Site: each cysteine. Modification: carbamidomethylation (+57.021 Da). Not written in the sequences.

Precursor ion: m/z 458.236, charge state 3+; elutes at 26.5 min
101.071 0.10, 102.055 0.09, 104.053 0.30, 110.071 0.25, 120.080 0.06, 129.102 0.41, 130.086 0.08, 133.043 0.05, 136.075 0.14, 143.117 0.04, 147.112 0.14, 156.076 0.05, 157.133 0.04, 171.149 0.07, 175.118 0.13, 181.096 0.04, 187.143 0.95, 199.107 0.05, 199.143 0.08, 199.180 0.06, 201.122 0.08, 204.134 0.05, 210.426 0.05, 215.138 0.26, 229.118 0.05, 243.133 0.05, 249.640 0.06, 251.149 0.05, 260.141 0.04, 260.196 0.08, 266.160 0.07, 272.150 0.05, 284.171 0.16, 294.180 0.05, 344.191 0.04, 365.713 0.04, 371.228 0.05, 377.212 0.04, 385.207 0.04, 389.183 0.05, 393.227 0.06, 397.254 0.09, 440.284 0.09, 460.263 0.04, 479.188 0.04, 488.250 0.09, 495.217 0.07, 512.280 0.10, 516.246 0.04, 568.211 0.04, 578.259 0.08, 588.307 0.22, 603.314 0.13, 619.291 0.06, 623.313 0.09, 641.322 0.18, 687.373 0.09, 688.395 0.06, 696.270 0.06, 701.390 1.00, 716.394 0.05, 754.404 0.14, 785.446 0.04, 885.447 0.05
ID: MKEVMLEDLHK
Probability correct: 0.99
Also possible: none close
PTMs: none
Formula: C59H101N15O18S2
Matched intensity: 33%
Cleavages seen: 9 of 10
Residues whose order the peaks leave open: M1-K2
Peak identities: 129.102 = y1-18; 104.053 = immonium M; 110.071 = immonium H; 641.322 = y5; 284.171 = y2; 147.112 = y1; 754.404 = y6; 512.280 = y4; 102.055 = immonium E; 623.313 = y5-18; 397.254 = y3; 488.250 = b4; 130.086 = y1-17; 266.160 = y2-18; 495.217 = int. EDLH; 619.291 = b5; 389.183 = b3; 885.447 = y7; 260.141 = b2

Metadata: The sample was obtained from Actinia fragacea. Digest: trypsin. Data acquired on Q Exactive HF.